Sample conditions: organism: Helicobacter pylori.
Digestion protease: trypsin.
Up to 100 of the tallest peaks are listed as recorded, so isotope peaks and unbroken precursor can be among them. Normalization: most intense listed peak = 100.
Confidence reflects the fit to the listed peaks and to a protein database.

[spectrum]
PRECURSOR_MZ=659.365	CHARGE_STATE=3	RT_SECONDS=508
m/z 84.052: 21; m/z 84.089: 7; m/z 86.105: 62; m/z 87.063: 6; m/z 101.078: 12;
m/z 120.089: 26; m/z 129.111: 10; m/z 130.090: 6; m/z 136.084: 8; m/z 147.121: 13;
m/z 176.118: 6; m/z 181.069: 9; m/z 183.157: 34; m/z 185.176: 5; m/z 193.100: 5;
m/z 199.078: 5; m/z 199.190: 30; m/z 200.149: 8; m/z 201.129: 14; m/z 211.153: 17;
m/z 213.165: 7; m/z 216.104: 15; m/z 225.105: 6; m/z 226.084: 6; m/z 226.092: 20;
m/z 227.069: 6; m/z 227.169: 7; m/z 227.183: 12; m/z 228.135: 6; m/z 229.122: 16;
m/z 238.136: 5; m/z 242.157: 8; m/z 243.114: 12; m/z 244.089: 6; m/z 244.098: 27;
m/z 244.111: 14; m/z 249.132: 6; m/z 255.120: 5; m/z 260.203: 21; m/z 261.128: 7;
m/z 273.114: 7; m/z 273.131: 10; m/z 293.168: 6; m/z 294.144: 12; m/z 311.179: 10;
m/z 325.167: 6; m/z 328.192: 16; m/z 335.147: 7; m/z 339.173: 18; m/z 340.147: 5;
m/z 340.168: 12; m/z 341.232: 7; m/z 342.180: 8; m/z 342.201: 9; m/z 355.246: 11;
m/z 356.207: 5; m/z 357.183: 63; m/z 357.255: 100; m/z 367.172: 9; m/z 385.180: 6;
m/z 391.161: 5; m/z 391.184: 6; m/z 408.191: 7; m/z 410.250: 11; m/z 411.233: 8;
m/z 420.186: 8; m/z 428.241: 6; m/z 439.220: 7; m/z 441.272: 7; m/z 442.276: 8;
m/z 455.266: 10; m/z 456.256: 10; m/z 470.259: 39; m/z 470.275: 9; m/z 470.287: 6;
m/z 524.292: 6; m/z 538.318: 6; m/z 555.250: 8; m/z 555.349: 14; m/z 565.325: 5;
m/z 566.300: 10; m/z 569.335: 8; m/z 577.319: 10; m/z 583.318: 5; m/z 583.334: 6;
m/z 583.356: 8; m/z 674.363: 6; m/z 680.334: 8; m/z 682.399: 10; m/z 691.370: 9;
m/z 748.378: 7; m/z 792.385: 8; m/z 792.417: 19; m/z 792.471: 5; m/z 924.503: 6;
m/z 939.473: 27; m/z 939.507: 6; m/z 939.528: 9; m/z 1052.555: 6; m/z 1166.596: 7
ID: IIQDLVQNIFTNGYPLK
Assignment confidence: 99%
Modified residues: none
Elemental formula: C92H146N22O26
Calculated monoisotopic mass: 1975.0779 Da
Intensity explained: 26%
Order taken from the database: G13-Y14, L16-K17
Peak assignments:
m/z 260.20: y2
m/z 357.26: y3
m/z 577.32: y5
m/z 691.37: y6
m/z 792.42: y7
m/z 939.51: y8
m/z 1052.56: y9
m/z 1166.60: y10
m/z 227.17: b2
m/z 355.25: b3
m/z 470.26: b4
m/z 583.33: b5
m/z 682.40: b6
m/z 924.50: b8
m/z 130.09: y1-NH3
m/z 674.36: y6-NH3
m/z 565.33: b5-H2O
m/z 566.30: b5-NH3
m/z 792.47: b7-H2O
m/z 555.35: a5
m/z 273.11: int(TNG)
m/z 420.19: int(FTNG)